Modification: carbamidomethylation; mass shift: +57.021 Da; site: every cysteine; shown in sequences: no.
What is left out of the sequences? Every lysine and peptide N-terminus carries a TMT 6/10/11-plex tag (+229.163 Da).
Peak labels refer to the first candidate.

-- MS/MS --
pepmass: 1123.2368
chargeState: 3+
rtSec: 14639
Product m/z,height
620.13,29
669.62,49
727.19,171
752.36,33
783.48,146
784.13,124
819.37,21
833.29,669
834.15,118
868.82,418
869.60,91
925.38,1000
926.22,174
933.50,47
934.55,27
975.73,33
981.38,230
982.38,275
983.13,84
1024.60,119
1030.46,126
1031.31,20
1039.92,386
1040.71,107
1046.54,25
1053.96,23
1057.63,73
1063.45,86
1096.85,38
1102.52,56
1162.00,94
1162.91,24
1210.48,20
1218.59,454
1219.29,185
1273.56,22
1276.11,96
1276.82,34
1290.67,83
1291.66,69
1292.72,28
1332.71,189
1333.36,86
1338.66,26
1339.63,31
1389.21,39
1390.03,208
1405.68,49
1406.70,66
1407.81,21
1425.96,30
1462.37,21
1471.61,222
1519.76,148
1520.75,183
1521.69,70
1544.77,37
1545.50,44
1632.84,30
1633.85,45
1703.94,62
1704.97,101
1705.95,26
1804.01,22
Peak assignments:
* 933.50 = y7
* 1046.54 = y8 +I
* 1290.67 = y10 +PF
* 1405.68 = y11 +D
* 1519.76 = y12 +N
* 1632.84 = y13 +I
* 1703.94 = y14 +A
* 620.13 = b7++
* 669.62 = b8++ +V
* 727.19 = b9++ +D
* 783.48 = b10++ +I
* 833.29 = b11++ +V
* 868.82 = b12++ +A
* 925.38 = b13++ +I
* 982.38 = b14++ +N
* 1039.92 = b15++ +D
* 1162.00 = b17++ +PF
* 1218.59 = b18++ +I
* 1276.11 = b19++ +D
* 1332.71 = b20++ +L
* 1389.21 = b21++ +N
* 1273.56 = y10-NH3
* 1030.46 = b15-H2O++
* 934.55 = y7 13C
* 1291.66 = y10 13C
Candidate peptides:
1. AAFSCDKVDIVAINDPFIDLNYM(ox)VY: very high
Mods: oxidation on M23
Molecular formula: C148[13C]8H237N31[15N]2O45S2
Calculated monoisotopic mass: 3366.6922 Da
Mass error: -1.1 ppm
Explained intensity: 61%
Cleavages seen: 14 of 24
Specificity: one end was not made by the enzyme

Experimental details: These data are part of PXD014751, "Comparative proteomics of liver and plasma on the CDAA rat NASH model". The biological material was derived from Rattus norvegicus. Conditions of this sample: strain: Han Wistar (RjHan:WI); time: 12 weeks on diet; diet: CDAA and CSAA animals mixed in one TMT plex. Protein digestion was performed with trypsin. The peptide ions were fragmented by CID; the mass spectrometer was Orbitrap Fusion Lumos. The fragment scans are low resolution (about ±0.5 m/z).